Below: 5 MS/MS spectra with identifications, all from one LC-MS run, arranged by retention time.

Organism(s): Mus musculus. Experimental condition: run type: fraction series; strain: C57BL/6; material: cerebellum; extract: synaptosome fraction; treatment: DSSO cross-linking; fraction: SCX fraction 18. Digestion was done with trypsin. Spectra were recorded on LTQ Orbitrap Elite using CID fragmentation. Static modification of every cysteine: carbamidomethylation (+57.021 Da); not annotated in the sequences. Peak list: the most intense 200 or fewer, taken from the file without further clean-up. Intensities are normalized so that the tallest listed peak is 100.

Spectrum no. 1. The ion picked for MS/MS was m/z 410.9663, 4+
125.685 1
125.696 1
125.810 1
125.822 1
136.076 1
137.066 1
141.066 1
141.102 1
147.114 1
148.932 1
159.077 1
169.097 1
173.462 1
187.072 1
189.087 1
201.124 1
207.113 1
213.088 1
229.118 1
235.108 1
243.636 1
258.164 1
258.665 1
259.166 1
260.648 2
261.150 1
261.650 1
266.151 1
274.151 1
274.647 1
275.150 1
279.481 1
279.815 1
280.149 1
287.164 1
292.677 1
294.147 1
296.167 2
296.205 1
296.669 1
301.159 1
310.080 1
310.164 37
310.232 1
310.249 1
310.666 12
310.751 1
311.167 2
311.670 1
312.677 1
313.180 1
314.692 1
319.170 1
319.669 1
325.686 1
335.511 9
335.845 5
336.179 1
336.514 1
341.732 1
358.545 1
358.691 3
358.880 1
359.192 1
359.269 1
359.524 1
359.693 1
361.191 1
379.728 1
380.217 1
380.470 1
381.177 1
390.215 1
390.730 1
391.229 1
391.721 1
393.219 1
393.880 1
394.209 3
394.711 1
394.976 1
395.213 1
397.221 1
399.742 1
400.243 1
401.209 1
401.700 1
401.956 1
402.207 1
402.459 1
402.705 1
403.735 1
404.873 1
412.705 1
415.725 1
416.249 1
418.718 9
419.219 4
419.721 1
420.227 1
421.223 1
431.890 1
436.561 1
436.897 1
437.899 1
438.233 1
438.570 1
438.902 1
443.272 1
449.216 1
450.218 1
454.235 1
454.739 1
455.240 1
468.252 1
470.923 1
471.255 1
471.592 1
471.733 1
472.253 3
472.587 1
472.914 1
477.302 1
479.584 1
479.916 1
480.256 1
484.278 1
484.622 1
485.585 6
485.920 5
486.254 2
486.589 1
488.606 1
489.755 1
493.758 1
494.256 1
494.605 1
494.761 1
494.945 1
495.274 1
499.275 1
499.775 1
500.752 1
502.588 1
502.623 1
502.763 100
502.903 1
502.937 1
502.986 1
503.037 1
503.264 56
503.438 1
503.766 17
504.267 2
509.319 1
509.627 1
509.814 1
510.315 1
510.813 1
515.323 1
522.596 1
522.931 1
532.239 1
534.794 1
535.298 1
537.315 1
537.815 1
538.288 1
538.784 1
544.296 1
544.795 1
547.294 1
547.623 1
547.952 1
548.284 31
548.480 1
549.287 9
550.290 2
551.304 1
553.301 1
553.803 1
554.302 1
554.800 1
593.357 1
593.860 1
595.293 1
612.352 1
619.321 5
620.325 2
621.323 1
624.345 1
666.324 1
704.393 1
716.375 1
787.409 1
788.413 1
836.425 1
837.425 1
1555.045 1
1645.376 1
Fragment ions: 147.114 y1; 624.345 y5; 312.677 y5^2; 836.425 y7; 418.718 y7^2; 279.481 y7^3; 454.235 y8^2; 502.763 y9^2; 335.511 y9^3; 437.899 y12^3; 470.923 y13^3; 319.170 b6^2; 493.758 y9-H2O^2; 213.088 b2-H2O; 449.216 b4-H2O; 548.284 b5-H2O; 274.647 b5-H2O^2; 619.321 b6-H2O; 310.164 b6-H2O^2; 716.375 b7-H2O; 358.691 b7-H2O^2; 787.409 b8-H2O; 394.209 b8-H2O^2; 547.623 p^3; 141.102 internal-AP-CO; 169.097 internal-AP; 201.124 internal-TV; 266.151 internal-PAP; 381.177 internal-PAPD; 421.223 internal-TYR; 136.076 Y immonium; 275.150 b5-H2O^2 M+1; 279.815 y7^3 M+1; 280.149 y7^3 M+2; 310.666 b6-H2O^2 M+1; 311.167 b6-H2O^2 M+2; 311.670 b6-H2O^2 M+3; 313.180 y5^2 M+1; 319.669 b6^2 M+1; 335.845 y9^3 M+1; 336.179 y9^3 M+2; 336.514 y9^3 M+3; 359.192 b7-H2O^2 M+1; 359.693 b7-H2O^2 M+2; 394.711 b8-H2O^2 M+1; 395.213 b8-H2O^2 M+2; 419.219 y7^2 M+1; 419.721 y7^2 M+2; 438.233 y12^3 M+1; 438.570 y12^3 M+2; 438.902 y12^3 M+3; 450.218 b4-H2O M+1; 454.739 y8^2 M+1; 455.240 y8^2 M+2; 471.255 y13^3 M+1; 471.592 y13^3 M+2; 494.256 y9-H2O^2 M+1; 494.761 y9-H2O^2 M+2; 547.952 p^3 M+1; 549.287 b5-H2O M+1; 550.290 b5-H2O M+2; 620.325 b6-H2O M+1; 621.323 b6-H2O M+2; 788.413 b8-H2O M+1; 837.425 y7 M+1
Candidates, best first: {"ETVHVAPAPDTYRGK": "90%"}

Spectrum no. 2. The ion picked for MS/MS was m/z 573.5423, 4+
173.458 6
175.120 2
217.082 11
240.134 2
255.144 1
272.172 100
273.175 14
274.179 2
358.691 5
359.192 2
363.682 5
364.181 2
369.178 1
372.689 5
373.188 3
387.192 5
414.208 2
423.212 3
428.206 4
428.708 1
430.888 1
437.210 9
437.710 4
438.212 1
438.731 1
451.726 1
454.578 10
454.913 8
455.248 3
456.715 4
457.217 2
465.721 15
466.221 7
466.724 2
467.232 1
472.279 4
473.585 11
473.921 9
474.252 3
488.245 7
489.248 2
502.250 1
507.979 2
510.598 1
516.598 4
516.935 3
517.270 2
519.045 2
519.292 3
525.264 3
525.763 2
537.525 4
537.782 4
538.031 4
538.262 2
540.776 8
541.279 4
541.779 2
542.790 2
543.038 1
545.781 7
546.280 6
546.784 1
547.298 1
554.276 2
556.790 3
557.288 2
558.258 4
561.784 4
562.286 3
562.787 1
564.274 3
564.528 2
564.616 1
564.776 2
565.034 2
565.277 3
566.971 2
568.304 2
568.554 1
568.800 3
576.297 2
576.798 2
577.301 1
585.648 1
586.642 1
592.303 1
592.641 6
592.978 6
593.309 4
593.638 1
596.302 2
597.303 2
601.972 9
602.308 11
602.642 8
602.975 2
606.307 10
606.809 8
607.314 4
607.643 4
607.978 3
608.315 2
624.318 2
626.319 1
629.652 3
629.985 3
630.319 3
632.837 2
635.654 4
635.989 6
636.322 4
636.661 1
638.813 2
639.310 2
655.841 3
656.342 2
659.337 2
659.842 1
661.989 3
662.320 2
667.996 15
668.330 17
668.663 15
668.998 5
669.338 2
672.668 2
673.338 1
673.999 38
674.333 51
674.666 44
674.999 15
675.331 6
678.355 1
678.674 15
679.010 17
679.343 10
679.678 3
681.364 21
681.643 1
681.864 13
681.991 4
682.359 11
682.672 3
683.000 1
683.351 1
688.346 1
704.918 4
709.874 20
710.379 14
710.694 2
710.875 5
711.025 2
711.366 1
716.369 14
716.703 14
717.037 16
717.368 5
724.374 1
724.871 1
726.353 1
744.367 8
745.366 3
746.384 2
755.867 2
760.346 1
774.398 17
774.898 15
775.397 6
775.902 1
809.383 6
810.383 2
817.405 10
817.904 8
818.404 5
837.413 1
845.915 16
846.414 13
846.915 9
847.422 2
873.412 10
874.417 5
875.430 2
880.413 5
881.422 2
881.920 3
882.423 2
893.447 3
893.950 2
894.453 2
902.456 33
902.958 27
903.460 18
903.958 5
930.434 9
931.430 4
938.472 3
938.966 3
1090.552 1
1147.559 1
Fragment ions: 175.120 y1; 272.172 y2; 488.245 y4; 540.776 y10^2; 576.297 y11^2; 632.837 y12^2; 681.364 y13^2; 454.578 y13^3; 709.874 y14^2; 473.585 y14^3; 774.398 y15^2; 516.598 y15^3; 624.318 y18^3; 678.674 y19^3; 716.369 y20^3; 537.525 y20^4; 744.367 b7; 372.689 b7^2; 873.412 b8; 437.210 b8^2; 930.434 b9; 465.721 b9^2; 606.307 b12^2; 655.841 b13^2; 724.374 b14^2; 817.405 b16^2; 845.915 b17^2; 564.274 b17^3; 902.456 b18^2; 601.972 b18^3; 635.654 b19^3; 673.999 b20^3; 255.144 y2-NH3; 240.134 b3-H2O; 726.353 b7-H2O; 363.682 b7-H2O^2; 428.206 b8-H2O^2; 456.715 b9-H2O^2; 561.784 b11-H2O^2; 597.303 b12-H2O^2; 893.447 b18-H2O^2; 217.082 internal-TD; 273.175 y2 M+1; 274.179 y2 M+2; 364.181 b7-H2O^2 M+1; 373.188 b7^2 M+1; 428.708 b8-H2O^2 M+1; 437.710 b8^2 M+1; 438.212 b8^2 M+2; 454.913 y13^3 M+1; 455.248 y13^3 M+2; 457.217 b9-H2O^2 M+1; 466.221 b9^2 M+1; 466.724 b9^2 M+2; 473.921 y14^3 M+1; 474.252 y14^3 M+2; 489.248 y4 M+1; 516.935 y15^3 M+1; 517.270 y15^3 M+2; 541.279 y10^2 M+1; 541.779 y10^2 M+2; 562.286 b11-H2O^2 M+1; 562.787 b11-H2O^2 M+2; 576.798 y11^2 M+1; 577.301 y11^2 M+2; 602.308 b18^3 M+1; 602.642 b18^3 M+2; 602.975 b18^3 M+3; 606.809 b12^2 M+1; 607.314 b12^2 M+2; 635.989 b19^3 M+1; 636.322 b19^3 M+2; 636.661 b19^3 M+3; 656.342 b13^2 M+1; 674.333 b20^3 M+1; 674.666 b20^3 M+2; 674.999 b20^3 M+3; 679.010 y19^3 M+1; 679.343 y19^3 M+2; 679.678 y19^3 M+3; 681.864 y13^2 M+1; 710.379 y14^2 M+1; 710.875 y14^2 M+2; 716.703 y20^3 M+1; 717.037 y20^3 M+2; 717.368 y20^3 M+3; 724.871 b14^2 M+1; 745.366 b7 M+1; 774.898 y15^2 M+1; 775.397 y15^2 M+2; 775.902 y15^2 M+3; 817.904 b16^2 M+1; 818.404 b16^2 M+2; 846.414 b17^2 M+1; 846.915 b17^2 M+2; 847.422 b17^2 M+3; 874.417 b8 M+1; 893.950 b18-H2O^2 M+1; 894.453 b18-H2O^2 M+2; 902.958 b18^2 M+1; 903.460 b18^2 M+2; 903.958 b18^2 M+3; 931.430 b9 M+1
Candidates, best first: {"GSIYHSVEGPLAVHGEGITDPR": "99%"}

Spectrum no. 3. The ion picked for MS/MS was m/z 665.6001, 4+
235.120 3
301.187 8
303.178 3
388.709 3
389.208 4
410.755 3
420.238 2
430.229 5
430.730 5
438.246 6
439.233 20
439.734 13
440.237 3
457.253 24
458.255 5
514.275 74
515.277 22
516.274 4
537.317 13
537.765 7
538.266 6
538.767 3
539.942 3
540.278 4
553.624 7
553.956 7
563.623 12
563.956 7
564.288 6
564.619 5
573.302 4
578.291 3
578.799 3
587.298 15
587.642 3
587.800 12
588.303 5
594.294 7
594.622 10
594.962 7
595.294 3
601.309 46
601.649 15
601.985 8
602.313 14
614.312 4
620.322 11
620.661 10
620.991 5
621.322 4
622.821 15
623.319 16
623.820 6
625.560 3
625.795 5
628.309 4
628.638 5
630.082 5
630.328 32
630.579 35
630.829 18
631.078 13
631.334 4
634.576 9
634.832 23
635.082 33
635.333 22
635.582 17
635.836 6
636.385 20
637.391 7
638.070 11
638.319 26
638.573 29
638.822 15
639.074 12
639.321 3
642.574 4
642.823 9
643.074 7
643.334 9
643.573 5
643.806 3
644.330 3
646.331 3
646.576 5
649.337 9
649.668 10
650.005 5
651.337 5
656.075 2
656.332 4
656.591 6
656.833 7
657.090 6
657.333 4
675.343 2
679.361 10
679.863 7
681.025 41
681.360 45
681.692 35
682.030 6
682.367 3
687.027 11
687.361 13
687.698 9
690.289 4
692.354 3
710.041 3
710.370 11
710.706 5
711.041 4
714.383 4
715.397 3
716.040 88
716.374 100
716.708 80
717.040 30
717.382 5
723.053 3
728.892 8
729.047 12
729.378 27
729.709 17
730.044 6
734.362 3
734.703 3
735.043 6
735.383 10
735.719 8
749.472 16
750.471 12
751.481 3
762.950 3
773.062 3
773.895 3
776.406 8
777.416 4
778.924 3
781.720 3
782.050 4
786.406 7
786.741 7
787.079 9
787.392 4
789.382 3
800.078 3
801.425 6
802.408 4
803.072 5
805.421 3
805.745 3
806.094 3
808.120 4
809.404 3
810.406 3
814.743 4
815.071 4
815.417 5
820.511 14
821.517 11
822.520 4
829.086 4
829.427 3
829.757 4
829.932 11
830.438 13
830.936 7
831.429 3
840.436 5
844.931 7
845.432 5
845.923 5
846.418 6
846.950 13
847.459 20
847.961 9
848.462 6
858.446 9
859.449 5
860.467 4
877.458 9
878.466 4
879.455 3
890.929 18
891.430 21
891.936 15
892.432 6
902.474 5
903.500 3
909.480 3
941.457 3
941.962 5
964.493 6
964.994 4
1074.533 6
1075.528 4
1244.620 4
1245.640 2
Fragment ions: 303.178 y3; 457.253 y5; 514.275 y6; 601.309 y7; 714.383 y8; 801.425 y9; 858.446 y10; 773.895 b17^2; 809.404 b18^2; 539.942 b18^3; 844.931 b19^2; 563.623 b19^3; 620.322 b21^3; 649.337 b22^3; 687.027 b23^3; 716.040 b24^3; 735.043 b25^3; 786.406 b27^3; 805.421 b28^3; 829.086 b29^3; 840.436 y10-H2O; 776.406 y19-H2O^2; 847.459 y21-H2O^2; 643.334 b14-H2O^2; 729.378 b16-H2O^2; 964.493 b22-H2O^2; 458.255 y5 M+1; 515.277 y6 M+1; 540.278 b18^3 M+1; 563.956 b19^3 M+1; 564.288 b19^3 M+2; 564.619 b19^3 M+3; 602.313 y7 M+1; 620.661 b21^3 M+1; 620.991 b21^3 M+2; 621.322 b21^3 M+3; 649.668 b22^3 M+1; 650.005 b22^3 M+2; 687.361 b23^3 M+1; 687.698 b23^3 M+2; 716.374 b24^3 M+1; 716.708 b24^3 M+2; 717.040 b24^3 M+3; 735.383 b25^3 M+1; 735.719 b25^3 M+2; 786.741 b27^3 M+1; 787.079 b27^3 M+2; 829.427 b29^3 M+1; 829.757 b29^3 M+2; 845.432 b19^2 M+1; 847.961 y21-H2O^2 M+1; 848.462 y21-H2O^2 M+2; 859.449 y10 M+1; 964.994 b22-H2O^2 M+1
Candidates, best first: {"GSQHSPTRPAAAAATAAAALGSLSGPGGAR": "90%"}

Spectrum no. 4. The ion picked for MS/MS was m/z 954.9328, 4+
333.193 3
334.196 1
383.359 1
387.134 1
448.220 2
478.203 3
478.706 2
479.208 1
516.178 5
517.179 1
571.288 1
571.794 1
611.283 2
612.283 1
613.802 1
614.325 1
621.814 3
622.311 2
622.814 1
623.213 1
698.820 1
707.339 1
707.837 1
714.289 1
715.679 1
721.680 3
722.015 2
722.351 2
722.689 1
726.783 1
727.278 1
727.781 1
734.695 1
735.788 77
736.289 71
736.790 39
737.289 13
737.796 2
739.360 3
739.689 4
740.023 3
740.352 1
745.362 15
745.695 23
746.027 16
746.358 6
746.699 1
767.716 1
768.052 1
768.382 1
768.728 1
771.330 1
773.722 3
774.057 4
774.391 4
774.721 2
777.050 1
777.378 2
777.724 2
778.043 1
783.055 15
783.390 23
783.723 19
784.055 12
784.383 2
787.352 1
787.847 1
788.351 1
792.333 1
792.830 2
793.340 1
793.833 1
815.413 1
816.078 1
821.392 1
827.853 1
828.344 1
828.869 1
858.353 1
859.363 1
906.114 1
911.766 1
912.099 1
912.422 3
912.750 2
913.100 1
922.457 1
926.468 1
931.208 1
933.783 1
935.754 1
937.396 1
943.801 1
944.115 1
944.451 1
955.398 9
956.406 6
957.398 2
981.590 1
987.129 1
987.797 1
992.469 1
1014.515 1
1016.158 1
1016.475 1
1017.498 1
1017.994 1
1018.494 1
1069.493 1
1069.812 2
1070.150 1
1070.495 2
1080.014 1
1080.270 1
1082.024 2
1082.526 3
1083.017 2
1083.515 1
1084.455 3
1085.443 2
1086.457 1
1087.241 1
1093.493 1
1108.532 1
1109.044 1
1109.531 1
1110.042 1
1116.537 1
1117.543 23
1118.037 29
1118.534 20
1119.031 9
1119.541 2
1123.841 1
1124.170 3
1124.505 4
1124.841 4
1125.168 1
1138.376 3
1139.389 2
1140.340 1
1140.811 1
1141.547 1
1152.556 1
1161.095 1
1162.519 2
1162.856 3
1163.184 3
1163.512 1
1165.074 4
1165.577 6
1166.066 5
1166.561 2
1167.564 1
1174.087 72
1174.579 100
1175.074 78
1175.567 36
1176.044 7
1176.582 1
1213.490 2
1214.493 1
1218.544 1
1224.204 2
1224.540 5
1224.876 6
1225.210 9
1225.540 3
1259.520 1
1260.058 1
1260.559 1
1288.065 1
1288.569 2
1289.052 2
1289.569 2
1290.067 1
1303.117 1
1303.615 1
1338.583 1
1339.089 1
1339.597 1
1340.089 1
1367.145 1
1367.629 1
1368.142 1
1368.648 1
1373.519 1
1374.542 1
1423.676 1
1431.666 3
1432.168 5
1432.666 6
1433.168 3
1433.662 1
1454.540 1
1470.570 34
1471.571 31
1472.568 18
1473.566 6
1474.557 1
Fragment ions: 333.193 y2; 448.220 y3; 611.283 y4; 858.353 y6; 478.203 y7^2; 1084.455 y8; 1213.490 y9; 1373.519 y10; 1470.570 y11; 735.788 y11^2; 792.333 y12^2; 827.853 y13^2; 1288.065 y21^2; 1338.583 y22^2; 614.325 b5; 926.468 b9; 571.288 b12^2; 621.814 b13^2; 707.339 b15^2; 787.352 b16^2; 1017.498 b20^2; 1082.024 b21^2; 721.680 b21^3; 1117.543 b22^2; 745.362 b22^3; 1174.087 b23^2; 783.055 b23^3; 815.413 b24^3; 1367.145 b26^2; 911.766 b26^3; 1431.666 b27^2; 987.129 b28^3; 1069.493 b30^3; 1123.841 b31^3; 1224.204 b33^3; 937.396 y7-H2O; 726.783 y11-H2O^2; 698.820 b15-NH3^2; 1108.532 b22-H2O^2; 1165.074 b23-H2O^2; 387.134 internal-PCE; 516.178 internal-PCEE; 623.213 internal-PSCYD; 334.196 y2 M+1; 478.706 y7^2 M+1; 479.208 y7^2 M+2; 517.179 internal-PCEE M+1; 571.794 b12^2 M+1; 612.283 y4 M+1; 622.311 b13^2 M+1; 622.814 b13^2 M+2; 707.837 b15^2 M+1; 722.015 b21^3 M+1; 722.351 b21^3 M+2; 722.689 b21^3 M+3; 727.278 y11-H2O^2 M+1; 727.781 y11-H2O^2 M+2; 736.289 y11^2 M+1; 736.790 y11^2 M+2; 737.289 y11^2 M+3; 745.695 b22^3 M+1; 746.027 b22^3 M+2; 746.358 b22^3 M+3; 783.390 b23^3 M+1; 783.723 b23^3 M+2; 784.055 b23^3 M+3; 787.847 b16^2 M+1; 788.351 b16^2 M+2; 859.363 y6 M+1; 912.099 b26^3 M+1; 1017.994 b20^2 M+1; 1018.494 b20^2 M+2; 1082.526 b21^2 M+1; 1118.037 b22^2 M+1; 1118.534 b22^2 M+2; 1119.031 b22^2 M+3; 1124.170 b31^3 M+1; 1124.505 b31^3 M+2; 1124.841 b31^3 M+3; 1165.577 b23-H2O^2 M+1; 1174.579 b23^2 M+1; 1175.074 b23^2 M+2; 1175.567 b23^2 M+3; 1214.493 y9 M+1; 1224.540 b33^3 M+1; 1224.876 b33^3 M+2; 1225.210 b33^3 M+3; 1288.569 y21^2 M+1; 1339.089 y22^2 M+1; 1339.597 y22^2 M+2; 1340.089 y22^2 M+3; 1432.168 b27^2 M+1; 1432.666 b27^2 M+2; 1433.168 b27^2 M+3; 1471.571 y11 M+1; 1472.568 y11 M+2; 1473.566 y11 M+3
Candidates, best first: {"RITNEPTGGSGATGNCPHLLEAIPCEEPSCYDWK": "90%"}

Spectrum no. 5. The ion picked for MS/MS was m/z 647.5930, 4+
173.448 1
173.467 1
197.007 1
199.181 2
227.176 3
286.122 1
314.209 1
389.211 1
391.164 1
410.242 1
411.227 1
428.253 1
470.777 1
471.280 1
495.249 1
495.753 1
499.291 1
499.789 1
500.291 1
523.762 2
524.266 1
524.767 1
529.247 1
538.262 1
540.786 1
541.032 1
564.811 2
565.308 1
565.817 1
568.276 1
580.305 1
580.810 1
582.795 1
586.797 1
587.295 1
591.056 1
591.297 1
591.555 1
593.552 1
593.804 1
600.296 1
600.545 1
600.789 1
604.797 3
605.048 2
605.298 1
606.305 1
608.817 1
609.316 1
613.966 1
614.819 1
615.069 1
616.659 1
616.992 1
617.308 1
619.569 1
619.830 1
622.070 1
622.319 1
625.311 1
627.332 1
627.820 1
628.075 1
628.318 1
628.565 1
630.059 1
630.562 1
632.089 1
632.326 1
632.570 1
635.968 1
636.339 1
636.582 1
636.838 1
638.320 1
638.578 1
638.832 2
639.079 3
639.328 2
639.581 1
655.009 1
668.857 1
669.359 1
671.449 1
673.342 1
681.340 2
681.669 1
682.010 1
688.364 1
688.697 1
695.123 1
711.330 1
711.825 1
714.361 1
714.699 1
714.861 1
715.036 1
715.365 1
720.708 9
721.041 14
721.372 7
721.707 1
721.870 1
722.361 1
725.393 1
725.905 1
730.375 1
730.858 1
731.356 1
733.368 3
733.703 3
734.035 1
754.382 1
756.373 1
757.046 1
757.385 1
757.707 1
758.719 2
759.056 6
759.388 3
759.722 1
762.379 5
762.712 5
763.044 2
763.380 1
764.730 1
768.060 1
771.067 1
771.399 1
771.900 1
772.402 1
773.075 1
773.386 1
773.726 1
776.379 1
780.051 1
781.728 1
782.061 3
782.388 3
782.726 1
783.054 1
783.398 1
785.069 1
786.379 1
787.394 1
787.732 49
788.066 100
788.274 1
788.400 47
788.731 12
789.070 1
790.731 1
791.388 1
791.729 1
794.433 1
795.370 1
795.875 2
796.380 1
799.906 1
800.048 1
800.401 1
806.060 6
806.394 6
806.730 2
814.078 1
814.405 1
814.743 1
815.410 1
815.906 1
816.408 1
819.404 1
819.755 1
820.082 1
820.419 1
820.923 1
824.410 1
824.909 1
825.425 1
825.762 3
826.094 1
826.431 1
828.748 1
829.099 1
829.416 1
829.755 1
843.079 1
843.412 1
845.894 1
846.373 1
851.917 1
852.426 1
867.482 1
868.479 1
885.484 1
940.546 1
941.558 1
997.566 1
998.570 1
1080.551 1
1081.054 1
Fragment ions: 671.449 y6; 940.546 y9; 470.777 y9^2; 997.566 y10; 499.291 y10^2; 564.811 y11^2; 668.857 y13^2; 725.393 y14^2; 616.659 y17^3; 688.364 y19^3; 1080.551 y20^2; 720.708 y20^3; 758.719 y21^3; 787.732 y22^3; 825.425 y23^3; 227.176 b2; 314.209 b3; 428.253 b4; 730.375 b13^2; 824.410 b15^2; 410.242 b4-H2O; 411.227 b4-NH3; 815.410 b15-H2O^2; 199.181 a2; 286.122 internal-MGP; 568.276 internal-PGDGIQ; 471.280 y9^2 M+1; 565.308 y11^2 M+1; 616.992 y17^3 M+1; 669.359 y13^2 M+1; 688.697 y19^3 M+1; 721.041 y20^3 M+1; 721.372 y20^3 M+2; 721.707 y20^3 M+3; 759.056 y21^3 M+1; 759.388 y21^3 M+2; 759.722 y21^3 M+3; 788.066 y22^3 M+1; 788.400 y22^3 M+2; 788.731 y22^3 M+3; 815.906 b15-H2O^2 M+1; 816.408 b15-H2O^2 M+2; 824.909 b15^2 M+1; 825.762 y23^3 M+1; 826.094 y23^3 M+2; 826.431 y23^3 M+3; 998.570 y10 M+1; 1081.054 y20^2 M+1
Candidates, best first: {"LISNPTNFNHIAHMGPGDGIQILK": "90%"}